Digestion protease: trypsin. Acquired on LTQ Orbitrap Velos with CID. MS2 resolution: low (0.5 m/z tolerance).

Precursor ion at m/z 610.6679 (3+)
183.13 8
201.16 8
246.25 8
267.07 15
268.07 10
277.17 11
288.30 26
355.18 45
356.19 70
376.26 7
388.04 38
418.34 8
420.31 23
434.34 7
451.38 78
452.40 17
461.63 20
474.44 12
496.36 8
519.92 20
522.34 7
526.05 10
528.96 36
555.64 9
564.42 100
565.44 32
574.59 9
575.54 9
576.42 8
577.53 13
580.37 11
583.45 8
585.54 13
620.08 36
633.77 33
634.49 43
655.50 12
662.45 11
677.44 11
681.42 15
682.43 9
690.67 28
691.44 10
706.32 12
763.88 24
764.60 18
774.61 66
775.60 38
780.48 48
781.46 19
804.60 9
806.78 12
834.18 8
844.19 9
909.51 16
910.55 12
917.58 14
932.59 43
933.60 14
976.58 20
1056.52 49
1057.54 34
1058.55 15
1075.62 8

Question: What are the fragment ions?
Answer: 564.42 y2 | 451.38 y1 | 774.61 y4 | 1056.52 b6 | 780.48 b4 | 775.60 y4 isotope | 388.04 y4++ | 528.96 b6++ | 1057.54 b6 isotope | 633.77 b8++ | 565.44 y2 isotope | 690.67 b9++ | 420.31 b1 | 519.92 b6-H2O++ | 461.63 y5++ | 781.46 b4 isotope | 452.40 y1 isotope | 909.51 b5 | 681.42 b3 | 577.53 b7++ | 580.37 b2 | 677.44 y3 | 526.05 y6++ | 575.54 y7++ | 682.43 b3 isotope | 434.34 y1-NH3

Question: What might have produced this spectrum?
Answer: [+304.2054]-DC[+57.0215]TVEM[+15.9949]PILK[+304.2054], confident

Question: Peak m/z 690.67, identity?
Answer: m/z 690.67 is due to b9++, that is, the first 9 residues (DCTVEMPIL), charge 2+.

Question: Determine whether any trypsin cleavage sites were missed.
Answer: Count: 0.

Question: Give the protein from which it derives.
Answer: C-terminal-binding protein 1 (Ctbp1, Q9Z2F5, Rattus norvegicus), residues 26 to 35; the same sequence is also encoded elsewhere (other genes: 1).